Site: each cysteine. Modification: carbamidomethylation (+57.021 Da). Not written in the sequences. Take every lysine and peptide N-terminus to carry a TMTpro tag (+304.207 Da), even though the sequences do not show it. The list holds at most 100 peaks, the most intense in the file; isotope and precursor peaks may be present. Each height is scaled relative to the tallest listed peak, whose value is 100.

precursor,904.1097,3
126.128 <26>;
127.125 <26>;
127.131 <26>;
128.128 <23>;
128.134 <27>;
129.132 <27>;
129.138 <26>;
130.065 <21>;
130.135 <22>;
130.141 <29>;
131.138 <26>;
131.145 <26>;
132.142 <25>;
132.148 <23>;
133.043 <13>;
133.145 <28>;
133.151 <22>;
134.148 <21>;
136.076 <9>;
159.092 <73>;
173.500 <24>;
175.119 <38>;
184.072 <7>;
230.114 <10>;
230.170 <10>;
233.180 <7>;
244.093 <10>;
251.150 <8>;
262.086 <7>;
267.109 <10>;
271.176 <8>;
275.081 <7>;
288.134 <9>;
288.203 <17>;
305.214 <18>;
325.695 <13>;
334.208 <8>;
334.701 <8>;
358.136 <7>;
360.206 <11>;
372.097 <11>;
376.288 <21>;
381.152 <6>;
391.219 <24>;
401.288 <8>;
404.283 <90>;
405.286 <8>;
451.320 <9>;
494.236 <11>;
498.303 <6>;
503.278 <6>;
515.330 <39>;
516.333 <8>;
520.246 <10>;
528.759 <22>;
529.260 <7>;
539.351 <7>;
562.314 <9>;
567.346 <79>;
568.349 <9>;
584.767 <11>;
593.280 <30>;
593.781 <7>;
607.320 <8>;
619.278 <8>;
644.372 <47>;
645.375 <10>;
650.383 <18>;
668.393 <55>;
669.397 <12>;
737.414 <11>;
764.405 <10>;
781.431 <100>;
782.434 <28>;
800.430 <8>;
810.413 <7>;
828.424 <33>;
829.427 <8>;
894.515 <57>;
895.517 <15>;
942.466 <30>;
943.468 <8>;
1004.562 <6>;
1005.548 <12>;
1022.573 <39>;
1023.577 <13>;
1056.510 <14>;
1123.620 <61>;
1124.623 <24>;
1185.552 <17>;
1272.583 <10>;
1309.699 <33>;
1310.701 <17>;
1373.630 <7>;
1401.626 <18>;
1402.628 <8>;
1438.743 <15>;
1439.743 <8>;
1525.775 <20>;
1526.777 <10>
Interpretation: VYTCNNESEWTQIHENIIR
Chance of being right: 0.99
Lower-ranked matches: none in contention
Chemical formula: C111[13C]7H181N31[15N]2O38S; Error: -2.5 ppm; Matched intensity: 88%; Cleavages seen: 18 of 18; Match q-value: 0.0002; Measured neutral mass: 2709.307 Da
Ion assignments: 126.128 tag reporter, 127.125 tag reporter, 127.131 tag reporter, 128.128 tag reporter, 128.134 tag reporter, 129.132 tag reporter, 129.138 tag reporter, 130.135 tag reporter, 130.141 tag reporter, 131.138 tag reporter, 131.145 tag reporter, 132.142 tag reporter, 132.148 tag reporter, 133.043 immonium C(cam), 133.145 tag reporter, 133.151 tag reporter, 134.148 tag reporter, 136.076 immonium Y, 159.092 immonium W, 175.119 y1, 230.114 internal TQ, 244.093 internal NE, 251.150 internal IH, 262.086 internal TC, 267.109 internal HE, 271.176 y2-17, 275.081 internal CN, 288.134 internal WT, 288.203 y2, 305.214 whole tag, 358.136 internal NNE, 376.288 a1, 381.152 internal HEN, 391.219 y6^2, 401.288 y3, 404.283 b1, 405.286 b1+i, 494.236 internal IHEN, 498.303 y4-17, 503.278 y8-17^2, 515.330 y4, 516.333 y4+i, 539.351 a2, 562.314 y9^2, 567.346 b2, 568.349 b2+i, 644.372 y5, 645.375 y5+i, 650.383 b3-18, 668.393 b3, 669.397 b3+i, 764.405 y6-17, 781.431 y6, 782.434 y6+i, 800.430 a4, 810.413 b4-18, 828.424 b4, 829.427 b4+i, 894.515 y7, 895.517 y7+i, 942.466 b5, 943.468 b5+i, 1004.562 y8-18, 1005.548 y8-17, 1022.573 y8, 1023.577 y8+i, 1056.510 b6, 1123.620 y9, 1124.623 y9+i, 1185.552 b7, 1272.583 b8, 1309.699 y10, 1310.701 y10+i, 1373.630 a9, 1401.626 b9, 1402.628 b9+i, 1438.743 y11, 1439.743 y11+i, 1525.775 y12, 1526.777 y12+i

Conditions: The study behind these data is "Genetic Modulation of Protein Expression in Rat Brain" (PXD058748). The sample was obtained from Rattus norvegicus. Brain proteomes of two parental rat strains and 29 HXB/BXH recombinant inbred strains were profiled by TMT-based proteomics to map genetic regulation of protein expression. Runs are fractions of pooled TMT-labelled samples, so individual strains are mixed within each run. The sample: material: whole brain. For digestion, trypsin was used. Mass spectrometer: Orbitrap Fusion. Fragmentation method: HCD.